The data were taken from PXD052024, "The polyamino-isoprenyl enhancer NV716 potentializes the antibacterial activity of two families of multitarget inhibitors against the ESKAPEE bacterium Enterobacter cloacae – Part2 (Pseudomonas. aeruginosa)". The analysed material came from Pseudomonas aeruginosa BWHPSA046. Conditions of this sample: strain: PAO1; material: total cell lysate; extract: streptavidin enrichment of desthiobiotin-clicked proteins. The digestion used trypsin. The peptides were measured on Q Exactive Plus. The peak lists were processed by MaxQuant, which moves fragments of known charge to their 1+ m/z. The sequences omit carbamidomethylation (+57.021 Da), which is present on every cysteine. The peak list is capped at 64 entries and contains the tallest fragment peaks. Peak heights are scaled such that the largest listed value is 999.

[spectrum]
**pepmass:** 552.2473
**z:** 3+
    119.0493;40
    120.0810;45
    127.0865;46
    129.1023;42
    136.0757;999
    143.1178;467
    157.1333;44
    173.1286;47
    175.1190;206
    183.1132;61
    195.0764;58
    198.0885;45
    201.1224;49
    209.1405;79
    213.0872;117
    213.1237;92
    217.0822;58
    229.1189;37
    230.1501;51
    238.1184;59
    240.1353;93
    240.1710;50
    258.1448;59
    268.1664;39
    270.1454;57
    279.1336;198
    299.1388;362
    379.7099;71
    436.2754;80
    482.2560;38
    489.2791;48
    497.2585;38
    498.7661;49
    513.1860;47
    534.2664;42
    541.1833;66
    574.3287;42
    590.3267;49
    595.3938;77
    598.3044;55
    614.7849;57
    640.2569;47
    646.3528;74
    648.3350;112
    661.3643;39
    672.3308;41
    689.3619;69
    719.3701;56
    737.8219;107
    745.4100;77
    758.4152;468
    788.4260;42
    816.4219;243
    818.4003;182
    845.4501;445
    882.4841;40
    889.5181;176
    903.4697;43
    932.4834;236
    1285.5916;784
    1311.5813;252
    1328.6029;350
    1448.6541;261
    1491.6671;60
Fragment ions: y1 (175.1190) | y4 (574.3287) | y5 (689.3619) | y6 (788.4260) | y11 (1328.6029) | y12 (1491.6671) | y5-17 (672.3308) | y11-17 (1311.5813) | y12-17(2+) (737.8219) | a2 (299.1388) | Imm-Y (136.0757)
Assignment: YYGGCEHVDK[+43.0058]VER (highly likely)
Monoisotopic mass: 1653.7206 Da | Precursor mass error: -0.3 ppm | Matched intensity: 30% | Bonds covered: 6 of 12 | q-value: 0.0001 | Observed mass: 1653.720 Da | Stretches of unproven order: G3-H7, K10-E12